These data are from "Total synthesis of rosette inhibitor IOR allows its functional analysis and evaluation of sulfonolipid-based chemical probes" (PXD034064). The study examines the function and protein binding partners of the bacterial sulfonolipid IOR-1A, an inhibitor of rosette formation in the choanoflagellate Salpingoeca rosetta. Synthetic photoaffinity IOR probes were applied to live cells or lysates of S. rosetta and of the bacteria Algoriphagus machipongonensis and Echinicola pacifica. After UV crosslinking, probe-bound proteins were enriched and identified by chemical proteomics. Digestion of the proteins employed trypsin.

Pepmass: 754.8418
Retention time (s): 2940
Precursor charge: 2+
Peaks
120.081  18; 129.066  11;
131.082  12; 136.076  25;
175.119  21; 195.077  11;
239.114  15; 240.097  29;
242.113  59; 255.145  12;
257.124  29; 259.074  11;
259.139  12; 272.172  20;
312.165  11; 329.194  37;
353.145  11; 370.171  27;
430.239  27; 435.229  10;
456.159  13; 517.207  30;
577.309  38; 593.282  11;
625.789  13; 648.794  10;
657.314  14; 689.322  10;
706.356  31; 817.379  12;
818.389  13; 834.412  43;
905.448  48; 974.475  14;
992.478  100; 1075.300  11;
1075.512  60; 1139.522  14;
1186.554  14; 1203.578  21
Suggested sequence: [Acetyl]-AQQM[Oxidation]SAQEFTGPR (firm, 99%)
Modified residues: acetylation on the N-terminus and oxidation on M4
Molecular formula: C62H97N19O23S
Theoretical neutral mass: 1507.6725 Da
Intensity explained: 76%
Backbone bonds with an ion: 11 of 12
Protein match: GTP-binding nuclear protein (PTSG_06499, F2UFZ5)
Neutral mass: 1507.669 Da
Assignments: y9 (992.478), y10-64 (1075.512), b2 (242.113), y8 (905.448), y7 (834.412), y5 (577.309), y3 (329.194), y6 (706.356), b4 (517.207), int. QQ (257.124), y4 (430.239), b3 (370.171), y1 (175.119), y11-64 (1203.578), y2 (272.172), immonium F (120.081), y9-18 (974.475), y10 (1139.522), y7-17 M+1 (818.389), y2-17 (255.145), y7-17 (817.379), b3-17 (353.145), y3-17 (312.165), y6-17 (689.322)